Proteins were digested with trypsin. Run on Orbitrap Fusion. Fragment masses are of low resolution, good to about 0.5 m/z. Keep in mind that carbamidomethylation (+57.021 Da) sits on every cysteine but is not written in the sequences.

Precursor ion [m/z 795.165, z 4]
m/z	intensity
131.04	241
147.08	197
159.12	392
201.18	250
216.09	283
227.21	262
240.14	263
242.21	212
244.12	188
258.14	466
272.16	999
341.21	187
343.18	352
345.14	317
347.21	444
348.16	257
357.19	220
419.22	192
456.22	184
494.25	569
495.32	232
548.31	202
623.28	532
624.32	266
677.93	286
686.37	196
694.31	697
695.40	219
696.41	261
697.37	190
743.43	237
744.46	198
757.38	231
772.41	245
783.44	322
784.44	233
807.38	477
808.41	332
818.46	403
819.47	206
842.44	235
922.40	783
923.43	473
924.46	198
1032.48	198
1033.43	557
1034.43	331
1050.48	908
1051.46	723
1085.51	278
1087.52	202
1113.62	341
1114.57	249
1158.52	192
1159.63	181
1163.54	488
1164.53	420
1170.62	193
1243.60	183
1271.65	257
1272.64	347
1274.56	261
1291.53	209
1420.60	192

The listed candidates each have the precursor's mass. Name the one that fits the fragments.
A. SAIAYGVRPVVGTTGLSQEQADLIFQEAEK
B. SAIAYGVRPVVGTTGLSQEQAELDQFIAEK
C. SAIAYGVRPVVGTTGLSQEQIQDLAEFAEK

SAIAYGVRPVVGTTGLSQEQIQDLAEFAEK, listed as C. The counts of b and y ions that match are 14 for A, 15 for B and 20 for C.

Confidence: 0.99
Marked peaks: {"131.04": "a(2)", "147.08": "y(1)", "159.12": "b(2)", "244.12": "a(3)", "258.14": "y(2)-H2O", "272.16": "b(3)", "343.18": "b(4)", "347.21": "y(3)", "494.25": "y(4)", "495.32": "y(4) iso1", "623.28": "y(5)", "624.32": "y(5) iso1", "694.31": "y(6)", "695.40": "y(6) iso1", "772.41": "b(16)++", "807.38": "y(7)", "818.46": "b(8)", "819.47": "b(8) iso1", "922.40": "y(8)", "923.43": "y(8) iso1", "1032.48": "y(9)-H2O", "1033.43": "y(19)++ or y(9)-NH3", "1050.48": "y(9)", "1051.46": "y(9) iso1", "1113.62": "b(11)", "1114.57": "b(11) iso1", "1163.54": "y(10)", "1164.53": "y(10) iso1", "1170.62": "b(12)", "1271.65": "b(13)", "1274.56": "y(11)-NH3", "1291.53": "y(11)", "1420.60": "y(12)"}